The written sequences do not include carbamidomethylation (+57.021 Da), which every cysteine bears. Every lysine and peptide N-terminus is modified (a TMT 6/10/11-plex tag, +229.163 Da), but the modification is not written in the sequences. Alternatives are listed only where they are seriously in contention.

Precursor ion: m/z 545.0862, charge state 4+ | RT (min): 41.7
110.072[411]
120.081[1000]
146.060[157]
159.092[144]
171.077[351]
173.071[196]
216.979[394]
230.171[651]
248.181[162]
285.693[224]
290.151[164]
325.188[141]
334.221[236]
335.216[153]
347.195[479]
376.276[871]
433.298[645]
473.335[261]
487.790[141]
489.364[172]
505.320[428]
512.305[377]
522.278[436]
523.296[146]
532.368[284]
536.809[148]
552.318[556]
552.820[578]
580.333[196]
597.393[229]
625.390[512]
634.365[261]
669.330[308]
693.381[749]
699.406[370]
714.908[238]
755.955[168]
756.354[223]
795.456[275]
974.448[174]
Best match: LLPEKDDAGLPPPK
Probability: 90%
Mass error: +3.7 ppm | Organism: Rattus norvegicus | Neutral mass: 2176.316 Da
Fragment ions:
- intact tag, 230.17
- y3²⁺, 285.69
- y4²⁺, 334.22
- y1, 376.28
- y2, 473.34
- y8²⁺, 512.31
- b9²⁺, 699.41
- b10²⁺, 755.96

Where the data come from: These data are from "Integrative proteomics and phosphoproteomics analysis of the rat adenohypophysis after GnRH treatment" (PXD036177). The specimen is from Rattus norvegicus. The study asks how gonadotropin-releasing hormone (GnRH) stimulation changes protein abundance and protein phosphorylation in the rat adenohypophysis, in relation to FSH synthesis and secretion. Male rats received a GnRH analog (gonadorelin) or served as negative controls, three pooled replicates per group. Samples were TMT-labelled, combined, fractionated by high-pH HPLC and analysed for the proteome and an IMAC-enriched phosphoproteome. Experimental condition: material: adenohypophysis; multiplexed conditions: negative control and GnRH (gonadorelin) treated. The digest was prepared with trypsin. Fragmentation by HCD; spectra measured on Q Exactive HF.